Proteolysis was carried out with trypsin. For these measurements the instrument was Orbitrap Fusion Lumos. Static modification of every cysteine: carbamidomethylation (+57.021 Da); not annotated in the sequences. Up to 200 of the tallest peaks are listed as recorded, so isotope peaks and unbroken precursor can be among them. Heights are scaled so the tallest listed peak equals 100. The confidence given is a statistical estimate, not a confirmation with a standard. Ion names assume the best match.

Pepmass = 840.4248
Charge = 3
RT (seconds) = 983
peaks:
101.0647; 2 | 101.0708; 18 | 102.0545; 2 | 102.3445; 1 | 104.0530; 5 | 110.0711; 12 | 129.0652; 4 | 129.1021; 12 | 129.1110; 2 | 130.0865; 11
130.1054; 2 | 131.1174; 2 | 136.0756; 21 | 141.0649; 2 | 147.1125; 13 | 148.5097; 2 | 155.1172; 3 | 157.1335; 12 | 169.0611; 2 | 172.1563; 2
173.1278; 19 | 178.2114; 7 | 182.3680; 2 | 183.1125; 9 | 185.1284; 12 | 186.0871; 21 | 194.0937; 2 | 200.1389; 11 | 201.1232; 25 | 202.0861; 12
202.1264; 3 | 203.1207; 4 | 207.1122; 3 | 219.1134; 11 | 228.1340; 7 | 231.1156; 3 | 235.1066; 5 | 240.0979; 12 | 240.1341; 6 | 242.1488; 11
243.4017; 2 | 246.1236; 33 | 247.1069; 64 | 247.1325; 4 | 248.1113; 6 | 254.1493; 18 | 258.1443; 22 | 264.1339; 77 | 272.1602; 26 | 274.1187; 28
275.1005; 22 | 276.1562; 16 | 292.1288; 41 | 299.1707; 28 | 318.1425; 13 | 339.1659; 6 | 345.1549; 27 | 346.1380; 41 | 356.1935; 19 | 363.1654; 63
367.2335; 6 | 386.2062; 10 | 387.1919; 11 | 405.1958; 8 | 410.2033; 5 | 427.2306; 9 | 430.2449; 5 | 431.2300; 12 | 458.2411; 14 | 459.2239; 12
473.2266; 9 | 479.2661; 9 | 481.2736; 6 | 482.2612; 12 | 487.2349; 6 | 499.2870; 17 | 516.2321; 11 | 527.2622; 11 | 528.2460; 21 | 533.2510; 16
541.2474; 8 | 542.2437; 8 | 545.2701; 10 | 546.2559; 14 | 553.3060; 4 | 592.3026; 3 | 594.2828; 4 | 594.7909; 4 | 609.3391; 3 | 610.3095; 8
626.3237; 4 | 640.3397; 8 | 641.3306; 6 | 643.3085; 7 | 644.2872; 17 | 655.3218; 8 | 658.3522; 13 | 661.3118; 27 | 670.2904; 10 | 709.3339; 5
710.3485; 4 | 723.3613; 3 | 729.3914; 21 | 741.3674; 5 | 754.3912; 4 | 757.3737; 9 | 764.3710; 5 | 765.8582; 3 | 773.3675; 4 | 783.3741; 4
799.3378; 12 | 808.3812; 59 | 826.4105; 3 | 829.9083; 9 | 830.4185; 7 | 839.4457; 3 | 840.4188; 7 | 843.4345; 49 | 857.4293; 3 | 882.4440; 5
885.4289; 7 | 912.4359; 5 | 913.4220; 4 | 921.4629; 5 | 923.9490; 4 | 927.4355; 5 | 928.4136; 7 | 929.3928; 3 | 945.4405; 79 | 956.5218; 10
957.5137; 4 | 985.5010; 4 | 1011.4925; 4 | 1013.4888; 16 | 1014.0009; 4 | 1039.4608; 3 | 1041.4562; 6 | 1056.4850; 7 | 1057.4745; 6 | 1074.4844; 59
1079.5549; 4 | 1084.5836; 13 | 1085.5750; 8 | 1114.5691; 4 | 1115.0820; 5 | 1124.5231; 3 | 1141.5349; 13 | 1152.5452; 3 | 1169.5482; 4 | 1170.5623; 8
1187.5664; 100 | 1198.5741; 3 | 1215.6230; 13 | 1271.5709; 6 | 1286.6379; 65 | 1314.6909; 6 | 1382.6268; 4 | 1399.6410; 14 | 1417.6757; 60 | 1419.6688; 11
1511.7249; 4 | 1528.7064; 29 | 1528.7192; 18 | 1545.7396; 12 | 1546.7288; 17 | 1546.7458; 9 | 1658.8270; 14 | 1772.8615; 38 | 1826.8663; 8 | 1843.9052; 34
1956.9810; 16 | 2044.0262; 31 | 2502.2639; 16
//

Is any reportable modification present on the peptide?
No, there is none to report.

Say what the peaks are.
a1: 101.0708
imm. E: 102.0545
imm. M: 104.0530
imm. H: 110.0711
y1-H2O: 129.1021
y1-NH3: 130.0865
y1-H2O M+1: 130.1054
imm. Y: 136.0756
y1: 147.1125
internal-AL-CO: 157.1335
internal-LS-CO: 173.1278
internal-LS-H2O: 183.1125
internal-AL: 185.1284
internal-AN: 186.0871
y3-H2O(2+): 194.0937
internal-NL-CO: 200.1389
internal-LS: 201.1232
internal-LS M+1: 202.1264
internal-MV-CO: 203.1207
internal-YA-CO: 207.1122
internal-NL: 228.1340
internal-MV: 231.1156
internal-YA: 235.1066
internal-LQ: 242.1488
internal-ALS-H2O: 254.1493
y2-H2O: 258.1443
a2: 264.1339
internal-ALS: 272.1602
b2-H2O: 274.1187
b2-NH3: 275.1005
y2: 276.1562
b2: 292.1288
internal-LAN: 299.1707
b3-H2O: 345.1549
b3-NH3: 346.1380
internal-NLQ: 356.1935
b3: 363.1654
y3-H2O: 387.1919
y3: 405.1958
internal-ANLQ: 427.2306
b4-H2O: 458.2411
b4-NH3: 459.2239
y7(2+): 473.2266
internal-NLQM: 487.2349
y4-NH3: 516.2321
internal-LEHF: 527.2622
y4: 533.2510
internal-HFQQ: 541.2474
b5-H2O: 545.2701
b5-NH3: 546.2559
y9(2+): 594.2828
y5-H2O: 643.3085
y5-NH3: 644.2872
b6-H2O: 658.3522
y5: 661.3118
y11(2+): 709.3339
b7-H2O: 729.3914
y12-H2O(2+): 764.3710
y12(2+): 773.3675
y6: 808.3812
y13(2+): 829.9083
precursor(3+): 840.4188
b8-H2O: 843.4345
b16-NH3(2+): 921.4629
y7-H2O: 927.4355
y7-NH3: 928.4136
y7: 945.4405
b9-H2O: 956.5218
b17-NH3(2+): 985.5010
y8-H2O: 1056.4850
y8: 1074.4844
b10-H2O: 1084.5836
y19(2+): 1114.5691
y9-H2O: 1169.5482
y9: 1187.5664
b11-H2O: 1215.6230
y10: 1286.6379
b12-H2O: 1314.6909
y11: 1417.6757
y12-NH3: 1528.7064
y12: 1545.7396
y12 M+1: 1546.7458
y13: 1658.8270
y14: 1772.8615
y15-NH3: 1826.8663
y15: 1843.9052
y16: 1956.9810
y17: 2044.0262

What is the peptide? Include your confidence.
QYALSLANLQMVLEHFQQEEK
Estimated confidence: secure
Also possible: none found

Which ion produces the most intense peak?
That's y9 at m/z 1187.5664, in other words the last 9 residues (LEHFQQEEK), charge 1+.

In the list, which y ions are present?
y1, y2, y3, y4, y5, y6, y7, y8, y9, y10, y11, y12, y13, y14, y15, y16, y17 and y19.

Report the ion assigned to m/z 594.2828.
m/z 594.2828 is due to y9(2+), that is, the last 9 residues (LEHFQQEEK), charge 2+.

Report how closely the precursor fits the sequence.
The calculated m/z comes out at 840.4248, for an error of 0.0 ppm.